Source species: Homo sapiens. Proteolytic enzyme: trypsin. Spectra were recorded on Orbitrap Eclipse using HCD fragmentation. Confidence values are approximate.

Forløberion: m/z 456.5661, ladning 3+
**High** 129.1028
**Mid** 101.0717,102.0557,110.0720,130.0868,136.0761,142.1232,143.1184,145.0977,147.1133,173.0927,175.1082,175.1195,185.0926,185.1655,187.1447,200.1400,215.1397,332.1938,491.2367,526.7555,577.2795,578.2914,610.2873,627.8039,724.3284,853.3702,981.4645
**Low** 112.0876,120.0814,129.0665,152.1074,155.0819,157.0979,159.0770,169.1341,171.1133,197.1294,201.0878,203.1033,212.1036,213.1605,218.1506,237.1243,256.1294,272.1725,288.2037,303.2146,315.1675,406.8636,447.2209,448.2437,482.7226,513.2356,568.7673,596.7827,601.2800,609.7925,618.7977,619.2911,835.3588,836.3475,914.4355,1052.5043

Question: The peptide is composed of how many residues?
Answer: Residues: 12.

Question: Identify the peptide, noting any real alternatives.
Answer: ITTAKENYDNAK
ID confidence: confident

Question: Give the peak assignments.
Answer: 147.1133: y1 | 218.1506: y2 | 332.1938: y3 | 447.2209: y4 | 610.2873: y5 | 724.3284: y6 | 853.3702: y7 | 981.4645: y8 | 491.2367: y8²⁺ | 1052.5043: y9 | 526.7555: y9²⁺ | 577.2795: y10²⁺ | 627.8039: y11²⁺ | 215.1397: b2 | 129.1028: y1-H2O | 130.0868: y1-NH3 | 200.1400: y2-H2O | 315.1675: y3-NH3 | 835.3588: y7-H2O | 836.3475: y7-NH3 | 482.7226: y8-NH3²⁺ | 568.7673: y10-NH3²⁺ | 618.7977: y11-H2O²⁺ | 619.2911: y11-NH3²⁺ | 197.1294: b2-H2O | 187.1447: a2 | 145.0977: TA-CO internal | 155.0819: TA-H2O internal | 173.0927: TA internal | 175.1082: TT-CO internal | 185.0926: TT-H2O internal | 203.1033: TT internal | 102.0557: immonium E | 136.0761: immonium Y